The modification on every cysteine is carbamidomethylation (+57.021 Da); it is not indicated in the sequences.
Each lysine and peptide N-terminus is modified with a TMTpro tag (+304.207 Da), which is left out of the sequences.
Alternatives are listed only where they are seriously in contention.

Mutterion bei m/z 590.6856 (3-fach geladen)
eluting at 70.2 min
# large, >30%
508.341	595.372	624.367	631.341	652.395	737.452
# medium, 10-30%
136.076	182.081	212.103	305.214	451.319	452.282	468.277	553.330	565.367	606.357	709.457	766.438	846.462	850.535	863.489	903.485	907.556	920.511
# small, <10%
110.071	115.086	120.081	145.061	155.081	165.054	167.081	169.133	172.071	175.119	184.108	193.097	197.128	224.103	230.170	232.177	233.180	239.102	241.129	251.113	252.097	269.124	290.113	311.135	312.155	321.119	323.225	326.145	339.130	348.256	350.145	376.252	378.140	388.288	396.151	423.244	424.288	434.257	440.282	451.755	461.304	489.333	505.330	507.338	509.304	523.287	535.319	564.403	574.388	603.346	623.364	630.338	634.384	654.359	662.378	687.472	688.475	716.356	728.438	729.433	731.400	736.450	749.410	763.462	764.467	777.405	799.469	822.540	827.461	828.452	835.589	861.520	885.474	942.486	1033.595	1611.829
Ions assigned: [(451.319, "y1"), (508.341, "y2"), (595.372, "y3"), (652.395, "y4"), (766.438, "y5"), (863.489, "y6"), (920.511, "y7"), (1033.595, "y8"), (452.282, "b1"), (553.330, "b2"), (624.367, "b3"), (737.452, "b4"), (850.535, "b5"), (907.556, "b6"), (634.384, "y4-H2O"), (749.410, "y5-NH3"), (846.462, "y6-NH3"), (423.244, "y6-H2O²⁺"), (903.485, "y7-NH3"), (451.755, "y7-H2O²⁺"), (535.319, "b2-H2O"), (606.357, "b3-H2O"), (424.288, "a1"), (709.457, "a4"), (822.540, "a5"), (145.061, "internal-GS"), (155.081, "internal-GP"), (172.071, "internal-NG"), (184.108, "internal-PN-CO"), (212.103, "internal-PN"), (269.124, "internal-GPN"), (326.145, "internal-GPNG"), (120.081, "immonium F"), (305.214, "cleaved tag")]
Peptide candidates:
  FTAIIGPNGSGK: 99%
Formula: C68[13C]14H134N16[15N]4O22 | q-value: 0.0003 | Order taken from the database: none

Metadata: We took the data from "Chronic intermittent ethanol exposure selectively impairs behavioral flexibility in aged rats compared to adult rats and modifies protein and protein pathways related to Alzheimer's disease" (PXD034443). Sample organism: Rattus norvegicus. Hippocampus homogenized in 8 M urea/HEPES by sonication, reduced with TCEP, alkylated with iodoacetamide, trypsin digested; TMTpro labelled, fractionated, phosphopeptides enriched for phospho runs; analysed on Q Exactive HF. Recorded for this sample: material: hippocampus; time: aged (70 weeks old at start); tmt mix: ethanol gavage and water gavage rats; fraction: 20. Proteins were proteolysed with trypsin. Instrument used: Q Exactive HF.